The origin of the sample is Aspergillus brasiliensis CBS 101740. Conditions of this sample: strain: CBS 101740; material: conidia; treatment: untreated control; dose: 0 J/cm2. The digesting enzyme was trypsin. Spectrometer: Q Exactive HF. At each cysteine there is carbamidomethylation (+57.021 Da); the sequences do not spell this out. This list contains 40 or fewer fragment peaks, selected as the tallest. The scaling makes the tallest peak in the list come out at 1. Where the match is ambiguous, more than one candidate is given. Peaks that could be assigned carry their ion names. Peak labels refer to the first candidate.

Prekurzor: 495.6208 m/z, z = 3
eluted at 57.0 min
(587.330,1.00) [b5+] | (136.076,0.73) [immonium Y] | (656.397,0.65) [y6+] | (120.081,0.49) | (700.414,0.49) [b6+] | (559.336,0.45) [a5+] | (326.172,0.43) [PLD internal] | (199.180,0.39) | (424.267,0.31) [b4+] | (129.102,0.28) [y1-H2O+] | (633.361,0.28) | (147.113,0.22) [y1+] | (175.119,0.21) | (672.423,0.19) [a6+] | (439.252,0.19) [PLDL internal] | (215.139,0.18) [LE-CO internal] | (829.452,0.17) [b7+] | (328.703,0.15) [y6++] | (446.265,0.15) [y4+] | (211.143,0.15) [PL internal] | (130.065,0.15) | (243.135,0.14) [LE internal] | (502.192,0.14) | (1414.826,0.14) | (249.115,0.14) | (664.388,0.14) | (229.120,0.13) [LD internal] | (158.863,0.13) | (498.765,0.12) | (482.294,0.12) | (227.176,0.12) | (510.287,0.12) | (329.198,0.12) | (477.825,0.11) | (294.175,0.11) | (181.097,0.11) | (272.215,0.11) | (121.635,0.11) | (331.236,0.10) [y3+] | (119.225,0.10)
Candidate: RPGLYLEPLDLAK (0.99)
Molecular formula: C69H113N17O19; Monoisotopic mass: 1483.8399 Da; Precursor mass error: +0.5 ppm; Matched intensity: 64%; Bonds covered: 7 of 12; Protein match: Pyruvate carboxylase (ASPBRDRAFT_127560, A0A1L9UI34); Protein positions: 989-1001; Species: Aspergillus brasiliensis; Order not fixed by the main ion series: R1-L4, P8-L9, L11-A12